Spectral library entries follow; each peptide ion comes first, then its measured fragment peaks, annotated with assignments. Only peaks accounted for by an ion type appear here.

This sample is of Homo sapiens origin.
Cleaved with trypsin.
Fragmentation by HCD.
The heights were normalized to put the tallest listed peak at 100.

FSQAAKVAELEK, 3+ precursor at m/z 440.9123
[101.071, 6] imm. Q
[102.055, 12] imm. E
[120.081, 100] imm. F
[129.102, 60] y1-H2O
[130.086, 21] y1-NH3
[147.113, 30] y1
[207.113, 11] a2
[258.145, 12] y2-H2O
[276.155, 8] y2
[287.136, 6] internal SQA
[389.239, 8] y3
[518.285, 5] y4
[589.321, 10] y5
[688.385, 7] y6
[958.547, 5] y9
Confidence: confident